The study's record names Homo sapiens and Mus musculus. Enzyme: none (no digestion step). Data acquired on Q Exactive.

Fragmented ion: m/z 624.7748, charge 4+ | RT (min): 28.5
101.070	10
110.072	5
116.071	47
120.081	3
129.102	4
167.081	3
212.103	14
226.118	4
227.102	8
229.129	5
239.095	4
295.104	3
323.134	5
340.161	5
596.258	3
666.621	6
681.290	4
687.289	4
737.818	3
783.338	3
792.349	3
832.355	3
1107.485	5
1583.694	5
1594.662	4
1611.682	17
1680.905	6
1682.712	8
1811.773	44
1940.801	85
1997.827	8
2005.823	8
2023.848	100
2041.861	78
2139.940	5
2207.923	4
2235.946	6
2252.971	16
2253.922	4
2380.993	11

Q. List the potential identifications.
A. DRSASGNSGFQHETHAEETPNQP 99%

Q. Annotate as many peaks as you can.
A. b19-H2O 2023.85, b18 1940.80, b19 2041.86, y1 116.07, b17 1811.77, b15 1611.68, b21 2252.97, int PN 212.10, b22 2380.99, Q immonium 101.07, y2-NH3 227.10, b16 1682.71, b21-NH3 2235.95, y3-H2O 340.16, a15 1583.69, H immonium 110.07, b11 1107.49, b13++ 687.29, y2-H2O 226.12, y21-NH3 2207.92, b15-NH3 1594.66, b19+++ 681.29, b9 832.36, F immonium 120.08, b14++ 737.82